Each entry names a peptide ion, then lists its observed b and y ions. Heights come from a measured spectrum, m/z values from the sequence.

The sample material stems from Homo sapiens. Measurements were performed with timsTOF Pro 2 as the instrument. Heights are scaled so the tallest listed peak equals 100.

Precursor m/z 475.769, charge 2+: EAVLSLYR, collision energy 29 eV
[
(201.09,27) (b2+)
(300.16,24) (b3+)
(338.18,33) (y2+)
(451.27,54) (y3+)
(538.30,100) (y4+)
(651.38,72) (y5+)
(750.45,17) (y6+)
(821.49,6) (y7+)
]

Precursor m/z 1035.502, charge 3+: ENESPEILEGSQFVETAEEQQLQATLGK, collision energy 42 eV
[
(317.22,20) (y3+)
(418.27,63) (y4+)
(617.36,49) (y6+)
(622.83,82) (y11++)
(686.26,69) (b6+)
(799.35,53) (b7+)
(1041.47,71) (b9+)
(1244.65,24) (y11+)
(1323.17,100) (y24++)
]

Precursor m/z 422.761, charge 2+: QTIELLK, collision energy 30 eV
[
(230.11,23) (b2+)
(260.20,86) (y2+)
(343.20,18) (b3+)
(373.28,29) (y3+)
(472.24,20) (b4+)
(502.32,100) (y4+)
(585.32,5) (b5+)
(615.41,32) (y5+)
(698.41,10) (b6+)
(716.46,9) (y6+)
]